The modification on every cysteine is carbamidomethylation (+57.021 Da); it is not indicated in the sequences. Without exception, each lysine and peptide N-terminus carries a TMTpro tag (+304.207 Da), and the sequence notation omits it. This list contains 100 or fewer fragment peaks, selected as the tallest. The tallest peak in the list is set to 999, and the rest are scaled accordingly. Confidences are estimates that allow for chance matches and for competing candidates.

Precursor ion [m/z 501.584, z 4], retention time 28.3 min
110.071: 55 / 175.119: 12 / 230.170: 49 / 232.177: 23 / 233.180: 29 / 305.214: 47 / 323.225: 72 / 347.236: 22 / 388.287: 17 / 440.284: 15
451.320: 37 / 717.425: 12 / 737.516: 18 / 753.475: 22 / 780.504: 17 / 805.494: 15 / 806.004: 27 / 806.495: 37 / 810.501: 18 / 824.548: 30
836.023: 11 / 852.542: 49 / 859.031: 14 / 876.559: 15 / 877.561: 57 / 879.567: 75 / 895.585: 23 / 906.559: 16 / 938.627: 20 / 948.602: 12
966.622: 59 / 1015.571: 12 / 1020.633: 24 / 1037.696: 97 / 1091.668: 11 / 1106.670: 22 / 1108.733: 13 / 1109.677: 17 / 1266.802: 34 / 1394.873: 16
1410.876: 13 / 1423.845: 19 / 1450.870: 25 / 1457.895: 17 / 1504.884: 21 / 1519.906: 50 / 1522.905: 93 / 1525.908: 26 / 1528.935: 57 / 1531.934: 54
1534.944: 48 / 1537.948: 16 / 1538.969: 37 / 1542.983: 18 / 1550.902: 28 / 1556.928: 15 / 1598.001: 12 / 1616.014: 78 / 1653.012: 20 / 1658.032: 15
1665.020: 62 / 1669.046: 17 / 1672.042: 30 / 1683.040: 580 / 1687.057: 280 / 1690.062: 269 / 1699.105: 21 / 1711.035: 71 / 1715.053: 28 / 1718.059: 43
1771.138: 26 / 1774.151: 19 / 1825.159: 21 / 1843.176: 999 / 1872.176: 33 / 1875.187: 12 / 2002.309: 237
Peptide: KGTAPGKK [90%]
Modifications: only the fixed ones | Elemental formula: C66[13C]28H163N15[15N]8O22 | Theoretical neutral mass: 2002.3045 Da | Bond coverage: 4 of 7 | Neutral mass: 2002.307 Da
Assignments: 305.214 is tag ion, 451.320 is y(1), 737.516 is b(1), 895.585 is b(3), 938.627 is a(4), 966.622 is b(4), 1037.696 is y(4), 1108.733 is y(5), 1266.802 is y(7)

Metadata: The specimen is from Rattus norvegicus. Conditions of this sample: material: hippocampus; time: aged (70 weeks old at start); tmt mix: ethanol gavage and water gavage rats; fraction: 24. The protein sample was treated with trypsin for digestion. Data acquired on Q Exactive HF.